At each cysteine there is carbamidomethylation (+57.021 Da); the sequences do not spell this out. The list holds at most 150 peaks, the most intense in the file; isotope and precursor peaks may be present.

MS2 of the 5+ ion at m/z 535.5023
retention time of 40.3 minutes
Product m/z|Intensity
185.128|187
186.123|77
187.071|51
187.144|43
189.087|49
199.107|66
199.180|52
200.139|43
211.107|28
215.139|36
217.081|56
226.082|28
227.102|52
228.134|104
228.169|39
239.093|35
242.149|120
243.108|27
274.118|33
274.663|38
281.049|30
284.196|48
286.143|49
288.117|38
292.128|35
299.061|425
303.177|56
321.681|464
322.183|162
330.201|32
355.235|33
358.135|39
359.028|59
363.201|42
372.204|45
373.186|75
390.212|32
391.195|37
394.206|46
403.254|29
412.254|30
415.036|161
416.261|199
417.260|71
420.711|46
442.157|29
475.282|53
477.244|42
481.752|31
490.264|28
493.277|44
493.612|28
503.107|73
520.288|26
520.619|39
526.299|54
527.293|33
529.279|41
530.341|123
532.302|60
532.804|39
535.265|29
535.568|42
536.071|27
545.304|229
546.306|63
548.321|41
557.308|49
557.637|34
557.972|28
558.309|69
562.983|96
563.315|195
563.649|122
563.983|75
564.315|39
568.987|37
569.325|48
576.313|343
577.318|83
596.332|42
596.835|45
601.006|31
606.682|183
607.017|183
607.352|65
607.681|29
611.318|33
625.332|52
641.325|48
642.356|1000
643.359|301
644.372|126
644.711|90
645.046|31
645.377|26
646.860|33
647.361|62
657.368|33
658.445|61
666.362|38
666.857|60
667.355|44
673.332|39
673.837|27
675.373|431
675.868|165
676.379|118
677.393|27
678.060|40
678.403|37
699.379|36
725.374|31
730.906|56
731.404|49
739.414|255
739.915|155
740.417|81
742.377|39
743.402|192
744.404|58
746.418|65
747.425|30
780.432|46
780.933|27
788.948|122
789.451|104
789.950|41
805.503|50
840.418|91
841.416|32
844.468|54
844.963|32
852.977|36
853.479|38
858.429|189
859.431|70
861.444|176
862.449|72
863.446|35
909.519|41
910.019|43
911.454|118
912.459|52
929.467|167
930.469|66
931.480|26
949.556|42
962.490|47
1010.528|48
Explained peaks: 530.341 = y4, 805.503 = y6 +FK, 403.254 = y6 2+, 949.556 = y8 +GS, 475.282 = y8 2+, 532.302 = y9 2+ +N, 596.332 = y11 2+ +GA, 646.860 = y12 2+ +T, 675.373 = y13 2+ +G, 739.414 = y14 2+ +K, 493.277 = y14 3+, 788.948 = y15 2+ +V, 852.977 = y16 2+ +Q, 568.987 = y16 3+, 909.519 = y17 2+ +L, 606.682 = y17 3+, 644.372 = y18 3+ +L, 678.060 = y19 3+ +T, 185.128 = b2 +AL, 284.196 = b3 +V, 412.254 = b4 +Q, 526.299 = b5 +N, 641.325 = b6 +D, 742.377 = b7 +T, 666.362 = y13-H2O 2+, 666.857 = y13-NH3 2+, 730.906 = y14-NH3 2+, 780.432 = y15-NH3 2+, 844.468 = y16-NH3 2+, 243.108 = internal GAN, 274.118 = internal GSF-H2O, 292.128 = internal GSF, 355.235 = internal LLQ, 358.135 = internal QND, 363.201 = internal SFK, 493.612 = y14 3+ isotope, 532.804 = y9 2+ isotope, 569.325 = y16 3+ isotope, 596.835 = y11 2+ isotope, 607.017 = y17 3+ isotope, 607.352 = y17 3+ 2nd isotope, 607.681 = y17 3+ 3rd isotope, 644.711 = y18 3+ isotope, 645.046 = y18 3+ 2nd isotope, 645.377 = y18 3+ 3rd isotope, 647.361 = y12 2+ isotope, 667.355 = y13-NH3 2+ isotope, 675.868 = y13 2+ isotope, 731.404 = y14-NH3 2+ isotope, 739.915 = y14 2+ isotope, 740.417 = y14 2+ 2nd isotope, 780.933 = y15-NH3 2+ isotope, 789.451 = y15 2+ isotope, 789.950 = y15 2+ 2nd isotope, 844.963 = y16-NH3 2+ isotope, 853.479 = y16 2+ isotope, 910.019 = y17 2+ isotope
Plausible peptides:
  ALVQNDTLLQVKGTGANGSFKLNRK as its M+1 isotope, fairly confident
Molecular formula: C116H198N36O36
Calculated monoisotopic mass: 2671.4769 Da
Share of listed intensity explained: 33%
Backbone bonds with an ion: 17 of 24
Protein: Histone H1.10 (H1-10, Q92522)
Protein positions: 95-119
Organism: Homo sapiens

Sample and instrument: The sample was prepared from Homo sapiens. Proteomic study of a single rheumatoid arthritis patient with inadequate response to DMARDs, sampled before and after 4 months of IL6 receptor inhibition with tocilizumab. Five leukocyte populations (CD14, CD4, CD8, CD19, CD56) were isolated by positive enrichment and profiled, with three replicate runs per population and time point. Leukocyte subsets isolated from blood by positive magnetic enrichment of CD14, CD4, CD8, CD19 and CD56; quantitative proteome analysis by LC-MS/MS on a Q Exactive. Recorded for this sample: clinical group: rheumatoid arthritis; material: CD14+ monocytes; method: LC-MS/MS Q Exactive. The proteins had been digested by trypsin. Fragmentation method: HCD.